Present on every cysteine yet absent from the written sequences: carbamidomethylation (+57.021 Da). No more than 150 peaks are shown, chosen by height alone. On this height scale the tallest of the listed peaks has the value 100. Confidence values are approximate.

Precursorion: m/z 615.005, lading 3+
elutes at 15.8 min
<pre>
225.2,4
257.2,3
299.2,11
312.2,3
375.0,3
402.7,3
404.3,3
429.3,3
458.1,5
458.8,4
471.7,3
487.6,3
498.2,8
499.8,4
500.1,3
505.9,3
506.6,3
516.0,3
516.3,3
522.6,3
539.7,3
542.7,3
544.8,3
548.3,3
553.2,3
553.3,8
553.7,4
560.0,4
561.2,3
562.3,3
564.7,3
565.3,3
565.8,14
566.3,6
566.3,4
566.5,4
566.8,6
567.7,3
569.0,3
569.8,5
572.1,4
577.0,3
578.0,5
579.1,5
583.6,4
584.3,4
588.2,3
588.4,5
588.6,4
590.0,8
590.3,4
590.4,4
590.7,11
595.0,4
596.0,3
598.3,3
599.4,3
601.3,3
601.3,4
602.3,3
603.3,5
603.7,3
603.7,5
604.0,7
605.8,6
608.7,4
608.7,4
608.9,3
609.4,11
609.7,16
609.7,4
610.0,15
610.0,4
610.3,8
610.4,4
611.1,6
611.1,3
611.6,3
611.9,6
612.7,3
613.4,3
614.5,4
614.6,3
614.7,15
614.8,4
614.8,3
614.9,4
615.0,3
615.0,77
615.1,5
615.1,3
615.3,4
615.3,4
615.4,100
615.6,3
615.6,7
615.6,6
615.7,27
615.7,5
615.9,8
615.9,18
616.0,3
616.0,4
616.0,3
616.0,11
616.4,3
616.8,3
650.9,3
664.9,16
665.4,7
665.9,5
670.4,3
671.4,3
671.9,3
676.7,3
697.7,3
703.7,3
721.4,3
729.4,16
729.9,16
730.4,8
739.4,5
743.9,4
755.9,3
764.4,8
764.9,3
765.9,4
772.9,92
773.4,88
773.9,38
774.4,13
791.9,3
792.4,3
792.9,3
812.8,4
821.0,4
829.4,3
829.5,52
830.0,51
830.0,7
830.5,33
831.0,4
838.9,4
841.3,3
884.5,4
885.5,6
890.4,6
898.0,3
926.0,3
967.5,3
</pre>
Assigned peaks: 404.3 y3, 565.8 y9^2+, 664.9 y11^2+, 729.4 y12^2+, 772.9 y13^2+, 829.5 y14^2+, 553.3 y14^3+, 299.2 b3, 498.2 b5-NH3, 609.4 p-H2O^3+
Call: GQISEVVVVKDRETQR
ID confidence: secure, 99%
PTMs: none
Elemental formula: C77H135N25O27
Calculated monoisotopic mass: 1841.9959 Da
Intensity explained: 19%
Bond coverage: 6 of 15
From protein: Cold-inducible RNA-binding protein (CIRBP, Q14011)
Location: 30-45
Species: Homo sapiens
Neutral mass: 1841.993 Da
Specificity: one end was not made by the enzyme
Stretches of unproven order: G1-Q2, V8-E13, T14-R16

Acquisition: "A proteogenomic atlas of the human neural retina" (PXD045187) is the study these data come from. The material is from Homo sapiens. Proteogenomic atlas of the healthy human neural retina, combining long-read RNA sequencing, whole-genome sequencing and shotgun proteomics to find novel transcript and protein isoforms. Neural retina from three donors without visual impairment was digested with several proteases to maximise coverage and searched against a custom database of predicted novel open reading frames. Experimental condition: material: neural retina; clinical group: healthy (no visual impairment). Proteins were subjected to digestion with chymotrypsin. Instrument used: timsTOF Pro 2. Fragment m/z values are accurate only to about 0.5.